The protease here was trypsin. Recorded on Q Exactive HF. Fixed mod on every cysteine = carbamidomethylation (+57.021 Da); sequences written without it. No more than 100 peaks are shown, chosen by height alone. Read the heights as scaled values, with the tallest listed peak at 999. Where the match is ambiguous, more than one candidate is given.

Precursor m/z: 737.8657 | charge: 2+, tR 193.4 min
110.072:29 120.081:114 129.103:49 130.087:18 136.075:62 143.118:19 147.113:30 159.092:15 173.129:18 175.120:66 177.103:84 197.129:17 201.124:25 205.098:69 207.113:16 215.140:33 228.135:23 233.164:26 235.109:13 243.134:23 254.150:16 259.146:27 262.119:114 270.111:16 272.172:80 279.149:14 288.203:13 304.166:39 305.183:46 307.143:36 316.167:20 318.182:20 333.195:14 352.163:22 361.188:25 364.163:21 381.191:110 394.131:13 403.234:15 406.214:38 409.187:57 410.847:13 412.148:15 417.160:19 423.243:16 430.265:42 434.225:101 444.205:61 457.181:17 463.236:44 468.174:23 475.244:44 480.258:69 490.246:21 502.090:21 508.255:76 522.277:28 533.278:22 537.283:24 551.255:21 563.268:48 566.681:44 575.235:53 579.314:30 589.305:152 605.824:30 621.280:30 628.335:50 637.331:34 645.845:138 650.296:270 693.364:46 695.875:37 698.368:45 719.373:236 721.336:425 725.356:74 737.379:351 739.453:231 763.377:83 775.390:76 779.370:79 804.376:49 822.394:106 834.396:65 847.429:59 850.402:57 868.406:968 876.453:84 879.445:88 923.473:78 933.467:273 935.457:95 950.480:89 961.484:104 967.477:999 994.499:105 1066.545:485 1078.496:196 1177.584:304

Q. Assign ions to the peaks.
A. y(1) +K 147.113 | y(3) +SA 305.183 | y(4) +E 434.225 | y(5) +E 563.268 | y(6) +S 650.296 | y(7) +A 721.336 | y(8) +F 868.406 | y(9) +V 967.477 | y(10) +V 1066.545 | b(2) +GF 205.098 | b(3) +G 262.119 | b(4) +F 409.187 | b(5) +V 508.255 | y(1)-H2O 129.103 | y(1)-NH3 130.087 | y(2)-NH3 201.124 | y(7)-H2O++ 352.163 | y(8)-H2O 850.402 | b(5)-H2O 490.246 | a(2) 177.103 | a(4) 381.191 | a(5) 480.258 | int. GFV 304.166 | int. VFA 318.182 | int. GFVV 403.234 | int. ASEE 417.160 | immonium F 120.081

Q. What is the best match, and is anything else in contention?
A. GFGFVVFASEESAK
Est. probability: 99%

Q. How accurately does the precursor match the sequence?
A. The theoretical value, m/z 737.8643, yields a relative error of +1.9 ppm.